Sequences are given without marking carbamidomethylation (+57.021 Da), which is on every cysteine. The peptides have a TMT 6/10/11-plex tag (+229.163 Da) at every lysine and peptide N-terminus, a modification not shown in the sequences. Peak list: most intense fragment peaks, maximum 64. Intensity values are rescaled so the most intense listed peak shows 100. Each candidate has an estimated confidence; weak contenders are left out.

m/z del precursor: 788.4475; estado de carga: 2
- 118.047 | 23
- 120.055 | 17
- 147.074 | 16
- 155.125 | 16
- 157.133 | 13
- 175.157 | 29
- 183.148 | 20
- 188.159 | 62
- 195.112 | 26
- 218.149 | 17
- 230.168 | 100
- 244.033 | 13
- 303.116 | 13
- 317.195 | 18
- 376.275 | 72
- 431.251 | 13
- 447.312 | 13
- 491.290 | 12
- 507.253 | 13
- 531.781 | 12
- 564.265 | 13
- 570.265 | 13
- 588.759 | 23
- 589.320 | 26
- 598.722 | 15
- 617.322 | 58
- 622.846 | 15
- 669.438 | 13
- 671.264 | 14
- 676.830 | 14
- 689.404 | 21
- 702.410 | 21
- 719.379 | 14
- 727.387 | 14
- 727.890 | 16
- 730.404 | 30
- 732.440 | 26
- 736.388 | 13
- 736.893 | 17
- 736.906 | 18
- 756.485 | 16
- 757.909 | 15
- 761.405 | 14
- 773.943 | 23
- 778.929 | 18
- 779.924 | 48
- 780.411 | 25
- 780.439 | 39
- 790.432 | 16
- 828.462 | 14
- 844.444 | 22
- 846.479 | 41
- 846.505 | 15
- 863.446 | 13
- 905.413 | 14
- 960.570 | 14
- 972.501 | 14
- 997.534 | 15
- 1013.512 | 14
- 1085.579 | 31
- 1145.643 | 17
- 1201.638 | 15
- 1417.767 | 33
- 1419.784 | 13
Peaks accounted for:
376.28	y1
732.44	y4
846.48	y6
1145.64	y8
317.20	b1
617.32	b3
730.40	b4
844.44	b6
972.50	b7
1085.58	b8
828.46	y6-H2O
589.32	a3
702.41	a4
779.92	precursor-NH3++
230.17	tag ion
Suggested sequence: SNWLGGQLDK (99%)
Mass error: -1.1 ppm | Share of listed intensity explained: 38% | Bonds covered: 8 of 9 | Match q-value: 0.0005 | Neutral mass: 1574.880 Da | Order not shown by the fragments: none

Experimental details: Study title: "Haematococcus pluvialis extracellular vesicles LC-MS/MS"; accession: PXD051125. The study profiles the proteins of extracellular vesicles isolated from the culture medium of the microalga Haematococcus pluvialis at three growth stages (green vegetative motile, green nonmotile, red nonmotile cyst), grown under high light and sodium acetate stress. Two biological replicates per stage were TMT-labelled, pooled, and fractionated by HPLC before LC-MS/MS. Sample details: organism: Haematococcus pluvialis; material: extracellular vesicles from culture medium; treatment: high light (350 µmol/m2/s) and sodium acetate (45 mM) stress; extract: exosome protein extraction kit, tryptic peptides; method: TMT labelling, HPLC fractionation, LC-MS/MS. Protease: trypsin.